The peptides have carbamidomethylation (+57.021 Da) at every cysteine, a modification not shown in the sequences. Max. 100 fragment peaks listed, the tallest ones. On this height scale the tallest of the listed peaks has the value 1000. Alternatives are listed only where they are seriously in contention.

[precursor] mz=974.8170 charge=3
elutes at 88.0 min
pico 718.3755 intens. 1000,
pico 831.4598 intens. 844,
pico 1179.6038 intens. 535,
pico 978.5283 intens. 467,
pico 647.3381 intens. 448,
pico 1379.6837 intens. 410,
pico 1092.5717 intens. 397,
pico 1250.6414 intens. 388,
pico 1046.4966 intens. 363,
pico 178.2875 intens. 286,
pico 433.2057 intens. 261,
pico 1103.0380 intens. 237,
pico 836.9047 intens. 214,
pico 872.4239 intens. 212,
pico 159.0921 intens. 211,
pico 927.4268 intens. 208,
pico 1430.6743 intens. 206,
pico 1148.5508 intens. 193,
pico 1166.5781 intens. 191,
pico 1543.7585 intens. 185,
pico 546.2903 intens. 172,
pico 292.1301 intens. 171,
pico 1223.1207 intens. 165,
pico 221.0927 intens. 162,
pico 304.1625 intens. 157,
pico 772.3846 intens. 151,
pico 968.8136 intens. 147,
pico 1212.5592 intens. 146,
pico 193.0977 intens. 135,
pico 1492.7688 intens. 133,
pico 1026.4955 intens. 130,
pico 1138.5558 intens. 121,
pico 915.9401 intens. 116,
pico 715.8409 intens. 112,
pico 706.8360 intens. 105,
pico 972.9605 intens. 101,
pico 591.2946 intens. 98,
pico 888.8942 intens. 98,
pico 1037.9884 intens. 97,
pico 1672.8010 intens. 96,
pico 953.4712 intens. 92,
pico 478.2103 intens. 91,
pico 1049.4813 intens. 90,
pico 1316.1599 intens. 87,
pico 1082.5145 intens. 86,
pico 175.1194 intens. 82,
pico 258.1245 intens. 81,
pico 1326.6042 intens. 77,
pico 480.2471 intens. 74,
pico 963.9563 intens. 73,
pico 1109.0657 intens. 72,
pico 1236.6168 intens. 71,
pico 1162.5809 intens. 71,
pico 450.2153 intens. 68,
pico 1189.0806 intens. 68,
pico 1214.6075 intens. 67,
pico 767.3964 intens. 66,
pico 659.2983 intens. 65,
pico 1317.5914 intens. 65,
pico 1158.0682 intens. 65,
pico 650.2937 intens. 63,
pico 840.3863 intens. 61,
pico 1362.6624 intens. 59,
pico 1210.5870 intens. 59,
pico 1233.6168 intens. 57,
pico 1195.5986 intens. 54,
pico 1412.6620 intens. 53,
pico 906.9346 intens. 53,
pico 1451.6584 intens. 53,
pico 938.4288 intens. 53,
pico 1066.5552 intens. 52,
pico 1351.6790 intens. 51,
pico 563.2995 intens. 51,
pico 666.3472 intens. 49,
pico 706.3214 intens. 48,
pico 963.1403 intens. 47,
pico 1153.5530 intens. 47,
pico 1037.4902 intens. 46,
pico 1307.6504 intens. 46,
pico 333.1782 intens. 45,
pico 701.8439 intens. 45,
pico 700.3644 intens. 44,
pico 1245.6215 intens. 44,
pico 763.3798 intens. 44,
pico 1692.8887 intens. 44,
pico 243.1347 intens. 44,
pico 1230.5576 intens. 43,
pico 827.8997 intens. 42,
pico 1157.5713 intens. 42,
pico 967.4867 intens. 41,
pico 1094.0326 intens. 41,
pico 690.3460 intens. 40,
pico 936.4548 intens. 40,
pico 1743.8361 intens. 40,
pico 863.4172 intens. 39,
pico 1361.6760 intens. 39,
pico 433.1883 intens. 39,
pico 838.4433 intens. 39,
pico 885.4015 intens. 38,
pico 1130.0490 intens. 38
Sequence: GYAWLDTGTHQSLIEASNFIATIEER
Assignment confidence: 99%
Molecular formula: C130H196N34O43
Theoretical neutral mass: 2921.4196 Da
Mass error: +3.3 ppm
Intensity explained: 83%
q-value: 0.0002
Species: Escherichia coli
Precursor neutral mass: 2921.429 Da
Order not shown by the fragments: G1-Y2, T7-Q11
Marked peaks:
imm(W) 159.0921
y1 175.1194
a2 193.0977
b2 221.0927
internal IE 243.1347
internal AW 258.1245
b3 292.1301
y2 304.1625
y3 433.2057
a4 450.2153
b4 478.2103
y4 546.2903
a5 563.2995
b5 591.2946
y5 647.3381
b12-H2O 2+ 650.2937
b12 2+ 659.2983
y12 2+ 690.3460
y6-H2O 700.3644
b6 706.3214
b13-H2O 2+ 706.8360
b13 2+ 715.8409
y6 718.3755
b14-H2O 2+ 763.3798
b14 2+ 772.3846
b15-H2O 2+ 827.8997
y7 831.4598
b15 2+ 836.9047
b16-H2O 2+ 863.4172
b16 2+ 872.4239
b17-H2O 2+ 906.9346
b17 2+ 915.9401
b18-H2O 2+ 963.9563
prec-H2O 3+ 968.8136
b18 2+ 972.9605
y8 978.5283
b19-H2O 2+ 1037.4902
b19-NH3 2+ 1037.9884
b19 2+ 1046.4966
y9 1092.5717
b20-H2O 2+ 1094.0326
b20 2+ 1103.0380
y20 2+ 1109.0657
b21-NH3 2+ 1130.0490
b21 2+ 1138.5558
y21-H2O 2+ 1157.5713
y21-NH3 2+ 1158.0682
y10-NH3 1162.5809
y21 2+ 1166.5781
y10 1179.6038
b22 2+ 1189.0806
y22-NH3 2+ 1214.6075
y22 2+ 1223.1207
b11 1230.5576
y11-NH3 1233.6168
b23-H2O 2+ 1236.6168
b23 2+ 1245.6215
y11 1250.6414
y23-NH3 2+ 1307.6504
y23 2+ 1316.1599
b12 1317.5914
y24 2+ 1351.6790
y12-H2O 1361.6760
y12-NH3 1362.6624
y12 1379.6837
b13-H2O 1412.6620
b13 1430.6743
y13 1492.7688
b14 1543.7585
b15 1672.8010
y15 1692.8887
b16 1743.8361
Probable co-eluting peptide: GVLGYTEDDVVSTDFNGEVCTSVFDAK [z=3] - y3 333.1782, y4 480.2471, y6 666.3472, y7 767.3964, y8 927.4268, y9 1026.4955, b10 1049.4813, b11 1148.5508, y11 1212.5592, y12 1326.6042, b14 1451.6584

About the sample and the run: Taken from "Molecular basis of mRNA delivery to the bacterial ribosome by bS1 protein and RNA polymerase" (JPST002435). The sample originates from Escherichia coli. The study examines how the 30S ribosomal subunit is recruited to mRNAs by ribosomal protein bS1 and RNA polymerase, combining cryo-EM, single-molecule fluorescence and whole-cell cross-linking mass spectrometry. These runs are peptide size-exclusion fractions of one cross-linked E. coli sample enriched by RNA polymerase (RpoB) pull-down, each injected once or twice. Experimental condition: fraction: peptide SEC fraction 7. Digestion: trypsin. Instrument: Orbitrap Fusion Lumos (fragmentation by HCD).